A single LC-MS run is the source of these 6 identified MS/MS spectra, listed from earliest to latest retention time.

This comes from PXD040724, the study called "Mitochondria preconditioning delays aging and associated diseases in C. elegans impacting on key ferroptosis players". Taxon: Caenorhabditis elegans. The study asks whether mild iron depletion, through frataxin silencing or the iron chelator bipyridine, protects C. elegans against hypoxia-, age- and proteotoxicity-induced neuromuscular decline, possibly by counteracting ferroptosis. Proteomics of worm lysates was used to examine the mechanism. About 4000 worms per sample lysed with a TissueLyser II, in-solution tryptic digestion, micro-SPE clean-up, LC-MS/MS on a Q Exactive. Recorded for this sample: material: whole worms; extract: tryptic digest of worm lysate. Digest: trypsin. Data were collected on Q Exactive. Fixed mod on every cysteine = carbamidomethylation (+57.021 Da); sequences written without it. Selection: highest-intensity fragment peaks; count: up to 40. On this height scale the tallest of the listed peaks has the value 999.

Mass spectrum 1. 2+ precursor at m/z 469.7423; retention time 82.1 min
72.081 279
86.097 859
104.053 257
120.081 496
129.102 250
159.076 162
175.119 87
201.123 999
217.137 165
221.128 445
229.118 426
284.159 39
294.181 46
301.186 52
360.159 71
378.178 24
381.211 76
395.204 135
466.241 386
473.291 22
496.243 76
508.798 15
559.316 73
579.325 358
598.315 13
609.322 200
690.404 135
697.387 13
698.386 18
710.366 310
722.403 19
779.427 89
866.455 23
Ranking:
1) DIMLAYGR [near certain]
Modified residues: none | Molecular formula: C41H67N11O12S | Cleavages seen: 5 of 7 | Order not fixed by the main ion series: D1-I2, Y6-G7
What each peak is: 86.097 -> L/I immonium; 104.053 -> M immonium; 175.119 -> y1; 201.123 -> a2; 229.118 -> b2; 360.159 -> b3; 378.178 -> y3-NH3; 395.204 -> y3; 466.241 -> y4; 579.325 -> y5; 710.366 -> y6
Apparently also in the isolation window: ASGILDSFK (2+, m/z 469.25): 159.076 -> b2; 294.181 -> y2; 381.211 -> y3; 496.243 -> y4; 609.322 -> y5; 779.427 -> y7

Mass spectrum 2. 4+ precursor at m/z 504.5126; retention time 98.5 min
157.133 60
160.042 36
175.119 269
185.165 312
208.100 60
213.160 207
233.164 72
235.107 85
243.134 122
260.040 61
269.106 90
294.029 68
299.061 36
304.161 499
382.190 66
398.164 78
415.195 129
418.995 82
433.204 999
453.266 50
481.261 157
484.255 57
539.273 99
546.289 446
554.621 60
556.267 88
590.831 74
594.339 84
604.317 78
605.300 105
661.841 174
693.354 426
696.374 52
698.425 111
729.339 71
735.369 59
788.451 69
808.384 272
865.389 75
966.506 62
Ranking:
1) IVMHIKEDQIDFLEER [near certain]
Modified residues: none | Molecular formula: C89H143N23O28S | Cleavages seen: 10 of 15 | Order not fixed by the main ion series: I1-V2, M3-H4, K6-D8, Q9-I10
What each peak is: 175.119 -> y1; 185.165 -> a2; 208.100 -> y3-H2O++; 213.160 -> b2; 243.134 -> int. LE; 269.106 -> int. MH; 304.161 -> y2; 382.190 -> int. MHI; 415.195 -> y3-H2O; 433.204 -> y3; 453.266 -> a4; 481.261 -> b4; 539.273 -> b9-NH3++; 546.289 -> y4; 594.339 -> b5; 661.841 -> b11++; 693.354 -> y5; 735.369 -> b12++; 808.384 -> y6; 966.506 -> b8

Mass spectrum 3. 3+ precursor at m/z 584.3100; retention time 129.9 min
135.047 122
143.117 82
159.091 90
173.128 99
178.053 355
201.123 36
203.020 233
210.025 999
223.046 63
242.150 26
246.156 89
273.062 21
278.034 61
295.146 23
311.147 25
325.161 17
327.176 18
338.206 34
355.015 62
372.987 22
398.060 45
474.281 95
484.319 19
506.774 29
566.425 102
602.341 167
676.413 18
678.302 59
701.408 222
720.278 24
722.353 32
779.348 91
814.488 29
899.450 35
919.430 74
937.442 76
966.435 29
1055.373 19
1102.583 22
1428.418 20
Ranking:
1) GILGHDEQSLVQWLR [very likely]
Modified residues: none | Molecular formula: C78H123N23O23 | Cleavages seen: 5 of 14 | Order not fixed by the main ion series: G1-E7, Q8-S9, W13-R15
What each peak is: 143.117 -> a2; 159.091 -> W immonium; 474.281 -> y3; 506.774 -> y8-NH3++; 602.341 -> y4; 701.408 -> y5; 722.353 -> b7; 814.488 -> y6; 919.430 -> b9-H2O; 937.442 -> b9

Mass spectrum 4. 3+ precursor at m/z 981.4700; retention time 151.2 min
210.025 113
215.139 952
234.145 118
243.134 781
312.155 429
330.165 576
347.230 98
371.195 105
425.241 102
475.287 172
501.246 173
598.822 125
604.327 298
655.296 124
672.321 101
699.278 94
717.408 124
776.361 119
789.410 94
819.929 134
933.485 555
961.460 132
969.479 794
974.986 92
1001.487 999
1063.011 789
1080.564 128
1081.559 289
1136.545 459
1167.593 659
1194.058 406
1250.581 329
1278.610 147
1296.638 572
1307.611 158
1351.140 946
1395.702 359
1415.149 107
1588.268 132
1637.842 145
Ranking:
1) LESLNDFWANDNKVESFSEIEQLSK [near certain]
Modified residues: none | Molecular formula: C130H196N32O46 | Cleavages seen: 17 of 24 | Order not fixed by the main ion series: N5-D6, F7-W8, A9-D11, N12-K13, S18-E19, S24-K25
What each peak is: 215.139 -> a2; 234.145 -> y2; 243.134 -> b2; 312.155 -> b3-H2O; 330.165 -> b3; 347.230 -> y3; 371.195 -> int. IEQ; 425.241 -> b4-H2O; 475.287 -> y4; 604.327 -> y5; 655.296 -> b6-NH3; 672.321 -> b6; 717.408 -> y6; 933.485 -> y8; 969.479 -> y17++; 1080.564 -> y9; 1167.593 -> y10; 1250.581 -> y21++; 1278.610 -> y11-H2O; 1296.638 -> y11; 1395.702 -> y12; 1415.149 -> y24++; 1637.842 -> y14

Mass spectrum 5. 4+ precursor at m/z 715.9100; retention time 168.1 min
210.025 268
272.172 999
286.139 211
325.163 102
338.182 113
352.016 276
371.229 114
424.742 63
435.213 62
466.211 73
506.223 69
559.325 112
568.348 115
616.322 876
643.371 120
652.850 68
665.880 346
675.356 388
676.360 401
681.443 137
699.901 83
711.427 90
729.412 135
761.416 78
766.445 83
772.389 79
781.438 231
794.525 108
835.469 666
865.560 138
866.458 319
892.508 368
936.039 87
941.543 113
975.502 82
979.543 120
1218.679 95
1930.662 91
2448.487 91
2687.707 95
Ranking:
1) RAQLVLIAHDVNPLEIVLHLPALCR [very likely]
Modified residues: only the fixed ones | Molecular formula: C129H218N38O33S | Cleavages seen: 11 of 24 | Order not fixed by the main ion series: R1-V5, H9-D10, V11-N12, P13-E15, I16-V17, P21-R25
What each peak is: 559.325 -> b10++; 568.348 -> b5; 616.322 -> y5; 665.880 -> b12++; 681.443 -> b6; 711.427 -> b19+++; 729.412 -> y6; 794.525 -> b7; 835.469 -> b15++; 865.560 -> b8; 866.458 -> y7; 941.543 -> b17++; 979.543 -> y8

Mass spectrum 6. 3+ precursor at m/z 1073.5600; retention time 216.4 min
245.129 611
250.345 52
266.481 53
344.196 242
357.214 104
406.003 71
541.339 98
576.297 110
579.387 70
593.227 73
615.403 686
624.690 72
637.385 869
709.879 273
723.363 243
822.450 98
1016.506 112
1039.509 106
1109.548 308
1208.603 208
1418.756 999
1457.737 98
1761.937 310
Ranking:
1) TAIALAMSQELGDGVPFVPLVASEVFSNEVK [very likely]
Modified residues: none | Molecular formula: C145H232N34O46S | Cleavages seen: 10 of 30 | Order not fixed by the main ion series: T1-A4, L5-A6, M7-E10, L11-V15, P16-V18, P19-L20, A22-E24, S27-K31
What each peak is: 245.129 -> int. PF; 344.196 -> int. VPF; 357.214 -> b4; 541.339 -> b6; 576.297 -> y5; 709.879 -> y13++; 723.363 -> y6; 822.450 -> y7; 1016.506 -> b10; 1109.548 -> y10; 1208.603 -> y11; 1418.756 -> y13; 1457.737 -> b15; 1761.937 -> y16